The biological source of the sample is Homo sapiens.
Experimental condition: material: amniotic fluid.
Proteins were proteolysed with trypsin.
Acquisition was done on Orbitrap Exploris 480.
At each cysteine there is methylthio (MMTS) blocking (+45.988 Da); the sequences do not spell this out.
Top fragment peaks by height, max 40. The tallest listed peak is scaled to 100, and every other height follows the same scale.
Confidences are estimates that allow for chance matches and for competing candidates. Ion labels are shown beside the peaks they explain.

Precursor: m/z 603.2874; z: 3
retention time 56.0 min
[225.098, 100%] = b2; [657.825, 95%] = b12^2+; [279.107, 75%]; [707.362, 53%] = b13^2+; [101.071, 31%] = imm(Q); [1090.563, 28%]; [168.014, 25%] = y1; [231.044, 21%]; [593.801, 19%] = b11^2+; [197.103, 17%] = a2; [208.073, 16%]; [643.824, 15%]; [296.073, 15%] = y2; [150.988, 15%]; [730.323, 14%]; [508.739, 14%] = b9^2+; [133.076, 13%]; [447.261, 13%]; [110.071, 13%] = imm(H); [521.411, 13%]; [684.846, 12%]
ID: SHPEVSIEHLGQVVQC (confidence 90%)
PTMs: only the fixed ones | Formula: C76H122N22O25S2 | Monoisotopic mass: 1806.8393 Da | Precursor mass error: +0.6 ppm | Intensity explained: 62% | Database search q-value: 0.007 | Protein match: Mucin-5AC (MUC5AC, P98088) | Species: Homo sapiens | Cleavage: one end was not made by the enzyme